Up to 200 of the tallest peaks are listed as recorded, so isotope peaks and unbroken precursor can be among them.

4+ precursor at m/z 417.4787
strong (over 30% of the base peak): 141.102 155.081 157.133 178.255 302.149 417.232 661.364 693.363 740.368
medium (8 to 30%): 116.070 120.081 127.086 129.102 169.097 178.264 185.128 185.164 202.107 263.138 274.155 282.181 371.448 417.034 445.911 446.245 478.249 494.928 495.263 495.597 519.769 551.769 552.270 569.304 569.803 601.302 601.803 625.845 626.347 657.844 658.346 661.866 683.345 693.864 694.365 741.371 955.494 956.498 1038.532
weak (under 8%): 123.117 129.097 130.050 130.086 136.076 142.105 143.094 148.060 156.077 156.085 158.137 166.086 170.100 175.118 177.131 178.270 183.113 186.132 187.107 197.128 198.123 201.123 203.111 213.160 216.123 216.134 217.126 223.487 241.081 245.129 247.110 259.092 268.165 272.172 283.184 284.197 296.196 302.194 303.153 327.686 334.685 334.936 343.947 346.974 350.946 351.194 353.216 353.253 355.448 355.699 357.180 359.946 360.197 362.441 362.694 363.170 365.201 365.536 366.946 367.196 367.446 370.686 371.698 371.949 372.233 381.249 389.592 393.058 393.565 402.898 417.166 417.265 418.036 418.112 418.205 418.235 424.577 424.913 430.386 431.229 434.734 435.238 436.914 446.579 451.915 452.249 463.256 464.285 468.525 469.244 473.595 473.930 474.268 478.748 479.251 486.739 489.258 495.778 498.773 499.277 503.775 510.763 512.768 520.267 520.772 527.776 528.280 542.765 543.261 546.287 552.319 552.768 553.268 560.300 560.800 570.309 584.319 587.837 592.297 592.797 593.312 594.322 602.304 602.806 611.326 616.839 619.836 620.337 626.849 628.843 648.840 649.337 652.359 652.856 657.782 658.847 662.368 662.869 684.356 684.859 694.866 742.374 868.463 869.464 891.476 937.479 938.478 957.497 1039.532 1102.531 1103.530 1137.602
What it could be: {"ALPALVM(ox)SKGHRIEE": "99%"}
Molecular formula: C72H123N21O22S; Theoretical neutral mass: 1665.8872 Da; Precursor mass error: -0.9 ppm; Cleavages seen: 11 of 14; Source protein: Large ribosomal subunit protein uL4 (RPL4, P36578); Residues: 132-146; Organism: Homo sapiens; Precursor neutral mass: 1665.886 Da
Peak identities: 130.050 -> y(1)-H2O | 148.060 -> y(1) | 157.133 -> a(2) | 158.137 -> a(2) 13C | 185.128 -> b(2) | 186.132 -> b(2) 13C | 259.092 -> y(2)-H2O | 282.181 -> b(3) | 283.184 -> b(3) 13C | 284.197 -> internal-ALV | 353.216 -> b(4) | 360.197 -> internal-LVM(ox) | 363.170 -> internal-M(ox)SK | 370.686 -> y(6)²⁺ | 371.448 -> y(13)⁴⁺ | 371.698 -> y(13)⁴⁺ 13C | 371.949 -> y(13)⁴⁺ 13C2 | 381.249 -> internal-PALV | 431.229 -> internal-ALVM(ox) | 434.734 -> y(7)²⁺ | 435.238 -> y(7)²⁺ 13C | 469.244 -> y(8)-H2O²⁺ | 478.249 -> y(8)²⁺ | 478.748 -> y(8)²⁺ 13C | 479.251 -> y(8)²⁺ 13C2 | 494.928 -> y(13)³⁺ | 495.263 -> y(13)³⁺ 13C | 495.597 -> y(13)³⁺ 13C2 | 519.769 -> y(9)-CH4SO²⁺ | 520.267 -> y(9)-CH4SO²⁺ 13C | 520.772 -> y(9)-CH4SO²⁺ 13C2 | 528.280 -> y(4)-H2O | 542.765 -> y(9)-H2O²⁺ | 546.287 -> y(4) | 551.769 -> y(9)²⁺ | 552.270 -> y(9)²⁺ 13C | 552.768 -> y(9)²⁺ 13C2 | 553.268 -> y(9)²⁺ 13C3 | 569.304 -> y(10)-CH4SO²⁺ | 569.803 -> y(10)-CH4SO²⁺ 13C | 570.309 -> y(10)-CH4SO²⁺ 13C2 | 592.297 -> y(10)-H2O²⁺ | 592.797 -> y(10)-H2O²⁺ 13C | 601.302 -> y(10)²⁺ | 601.803 -> y(10)²⁺ 13C | 602.304 -> y(10)²⁺ 13C2 | 602.806 -> y(10)²⁺ 13C3 | 625.845 -> y(11)-CH4SO²⁺ | 626.347 -> y(11)-CH4SO²⁺ 13C | 626.849 -> y(11)-CH4SO²⁺ 13C2 | 648.840 -> y(11)-H2O²⁺ | 649.337 -> y(11)-H2O²⁺ 13C | 657.844 -> y(11)²⁺ | 658.346 -> y(11)²⁺ 13C | 658.847 -> y(11)²⁺ 13C2 | 661.364 -> y(12)-CH4SO²⁺ | 661.866 -> y(12)-CH4SO²⁺ 13C | 662.368 -> y(12)-CH4SO²⁺ 13C2 | 662.869 -> y(12)-CH4SO²⁺ 13C3 | 683.345 -> y(5) | 693.363 -> y(12)²⁺ | 693.864 -> y(12)²⁺ 13C | 694.365 -> y(12)²⁺ 13C2 | 694.866 -> y(12)²⁺ 13C3 | 740.368 -> y(6) | 741.371 -> y(6) 13C | 742.374 -> y(6) 13C2 | 868.463 -> y(7) | 869.464 -> y(7) 13C | 937.479 -> y(8)-H2O | 938.478 -> y(8)-H2O 13C | 955.494 -> y(8) | 956.498 -> y(8) 13C | 957.497 -> y(8) 13C2 | 1038.532 -> y(9)-CH4SO | 1039.532 -> y(9)-CH4SO 13C | 1102.531 -> y(9) | 1103.530 -> y(9) 13C | 1137.602 -> y(10)-CH4SO

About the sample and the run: Sample origin: Homo sapiens. Conditions of this sample: material: brain tumor tissue; clinical group: medulloblastoma; extract: HLA class II immunoprecipitation (Tü39 and L243). The spectra come from peptides that were not subjected to protease digestion. Mass spectrometer: Orbitrap Fusion Lumos. Fragmentation method: HCD.